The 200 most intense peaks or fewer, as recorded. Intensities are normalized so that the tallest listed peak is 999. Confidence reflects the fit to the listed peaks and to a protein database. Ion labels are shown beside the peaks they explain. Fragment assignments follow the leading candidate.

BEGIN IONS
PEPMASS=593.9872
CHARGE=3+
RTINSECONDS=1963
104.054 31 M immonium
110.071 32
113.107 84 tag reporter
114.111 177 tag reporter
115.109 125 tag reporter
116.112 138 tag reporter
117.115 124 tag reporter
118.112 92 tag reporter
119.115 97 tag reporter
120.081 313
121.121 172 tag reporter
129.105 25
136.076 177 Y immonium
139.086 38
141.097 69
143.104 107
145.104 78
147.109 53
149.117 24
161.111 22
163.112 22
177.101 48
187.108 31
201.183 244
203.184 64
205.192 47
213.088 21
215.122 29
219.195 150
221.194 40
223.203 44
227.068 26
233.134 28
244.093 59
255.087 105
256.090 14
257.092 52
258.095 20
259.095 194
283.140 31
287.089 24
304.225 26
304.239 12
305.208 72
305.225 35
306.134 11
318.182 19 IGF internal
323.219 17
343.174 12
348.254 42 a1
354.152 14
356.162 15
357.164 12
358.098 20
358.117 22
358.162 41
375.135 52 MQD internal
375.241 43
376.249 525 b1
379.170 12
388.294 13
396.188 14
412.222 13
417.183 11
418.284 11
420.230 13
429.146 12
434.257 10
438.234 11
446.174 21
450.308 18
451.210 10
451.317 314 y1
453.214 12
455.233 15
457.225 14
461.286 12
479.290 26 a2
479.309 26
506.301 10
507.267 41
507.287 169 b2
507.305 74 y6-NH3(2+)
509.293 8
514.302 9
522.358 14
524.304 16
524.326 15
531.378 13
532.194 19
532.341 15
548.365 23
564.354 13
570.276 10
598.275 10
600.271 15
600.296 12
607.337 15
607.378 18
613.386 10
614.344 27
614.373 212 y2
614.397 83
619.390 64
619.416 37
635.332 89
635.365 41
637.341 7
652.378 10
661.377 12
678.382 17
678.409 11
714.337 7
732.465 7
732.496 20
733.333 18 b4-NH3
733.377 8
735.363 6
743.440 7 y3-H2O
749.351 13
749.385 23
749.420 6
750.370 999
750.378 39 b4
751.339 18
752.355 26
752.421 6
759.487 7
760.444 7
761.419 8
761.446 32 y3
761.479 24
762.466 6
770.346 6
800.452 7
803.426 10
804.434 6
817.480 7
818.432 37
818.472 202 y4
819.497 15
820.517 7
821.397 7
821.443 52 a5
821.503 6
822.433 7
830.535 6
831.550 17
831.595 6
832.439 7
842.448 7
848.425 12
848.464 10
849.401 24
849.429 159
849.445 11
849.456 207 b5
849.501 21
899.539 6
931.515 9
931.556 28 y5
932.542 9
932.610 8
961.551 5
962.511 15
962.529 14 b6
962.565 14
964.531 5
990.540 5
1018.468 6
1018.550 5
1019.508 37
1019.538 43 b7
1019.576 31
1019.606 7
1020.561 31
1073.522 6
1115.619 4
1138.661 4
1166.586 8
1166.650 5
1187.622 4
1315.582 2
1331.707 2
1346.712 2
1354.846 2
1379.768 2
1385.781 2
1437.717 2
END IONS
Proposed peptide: [iTRAQ8plex]-AMQDVIGFYK[iTRAQ8plex]
Certainty: confident, 99%
Runners-up: none
Precursor error: -25.4 ppm | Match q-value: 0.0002 | Precursor neutral mass: 1778.940 Da

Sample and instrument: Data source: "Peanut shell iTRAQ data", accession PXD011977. The sample was taken from Arachis hypogaea. Experimental condition: run type: fraction series; material: shell; extract: high-pH reversed-phase peptide fraction; itraq channels: mixed treatment conditions. The proteins underwent trypsin digestion. Instrument for these spectra: TripleTOF 5600.